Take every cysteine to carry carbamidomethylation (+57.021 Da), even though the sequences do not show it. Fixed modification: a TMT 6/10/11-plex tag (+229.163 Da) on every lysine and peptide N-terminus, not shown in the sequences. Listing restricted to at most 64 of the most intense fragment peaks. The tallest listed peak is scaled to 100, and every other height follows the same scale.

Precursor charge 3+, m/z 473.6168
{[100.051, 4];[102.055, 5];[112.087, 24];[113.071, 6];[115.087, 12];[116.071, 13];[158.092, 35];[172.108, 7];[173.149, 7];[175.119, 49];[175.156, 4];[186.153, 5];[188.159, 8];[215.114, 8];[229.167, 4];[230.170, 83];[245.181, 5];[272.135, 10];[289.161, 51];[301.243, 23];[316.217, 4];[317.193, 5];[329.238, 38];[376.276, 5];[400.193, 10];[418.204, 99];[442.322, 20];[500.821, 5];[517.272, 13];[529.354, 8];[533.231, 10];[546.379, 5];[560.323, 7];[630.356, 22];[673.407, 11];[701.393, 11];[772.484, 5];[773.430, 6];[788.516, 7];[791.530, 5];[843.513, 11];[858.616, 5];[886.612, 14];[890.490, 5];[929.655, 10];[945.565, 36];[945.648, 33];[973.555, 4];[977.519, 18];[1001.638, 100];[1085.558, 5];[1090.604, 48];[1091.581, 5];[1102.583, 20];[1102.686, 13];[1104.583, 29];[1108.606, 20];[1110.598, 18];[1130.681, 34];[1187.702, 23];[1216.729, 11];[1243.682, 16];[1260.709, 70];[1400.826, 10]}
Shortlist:
* VLSKDEGGR (0.99)
PTMs: only the fixed ones
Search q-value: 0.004
Protein's organism: Staphylococcus aureus
Precursor neutral mass: 1417.829 Da
Peptide ends: one end was not made by the enzyme
Ion assignments:
{[100.051, 4] <none>;[102.055, 5] <Imm-E>;[112.087, 24] <Imm-R-NH3>;[113.071, 6] <none>;[115.087, 12] <none>;[116.071, 13] <none>;[158.092, 35] <y1-NH3>;[172.108, 7] <none>;[173.149, 7] <none>;[175.119, 49] <y1>;[175.156, 4] <none>;[186.153, 5] <none>;[188.159, 8] <none>;[215.114, 8] <y2-NH3>;[229.167, 4] <none>;[230.170, 83] <intact tag>;[245.181, 5] <none>;[272.135, 10] <y3-NH3>;[289.161, 51] <y3>;[301.243, 23] <a1>;[316.217, 4] <none>;[317.193, 5] <none>;[329.238, 38] <b1>;[376.276, 5] <none>;[400.193, 10] <y4-H2O>;[418.204, 99] <y4>;[442.322, 20] <b2>;[500.821, 5] <none>;[517.272, 13] <none>;[529.354, 8] <b3>;[533.231, 10] <y5>;[546.379, 5] <none>;[560.323, 7] <int(SKD)>;[630.356, 22] <none>;[673.407, 11] <int(LSKD)>;[701.393, 11] <none>;[772.484, 5] <none>;[773.430, 6] <none>;[788.516, 7] <none>;[791.530, 5] <none>;[843.513, 11] <none>;[858.616, 5] <a4>;[886.612, 14] <b4>;[890.490, 5] <y6>;[929.655, 10] <none>;[945.565, 36] <none>;[945.648, 33] <none>;[973.555, 4] <none>;[977.519, 18] <y7>;[1001.638, 100] <b5>;[1085.558, 5] <none>;[1090.604, 48] <y8>;[1091.581, 5] <none>;[1102.583, 20] <none>;[1102.686, 13] <a6>;[1104.583, 29] <none>;[1108.606, 20] <none>;[1110.598, 18] <none>;[1130.681, 34] <b6>;[1187.702, 23] <b7>;[1216.729, 11] <none>;[1243.682, 16] <none>;[1260.709, 70] <none>;[1400.826, 10] <none>}

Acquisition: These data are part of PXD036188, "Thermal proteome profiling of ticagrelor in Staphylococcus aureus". The sample was obtained from Staphylococcus aureus. Proteins were proteolysed with trypsin. Spectrometer: Q Exactive.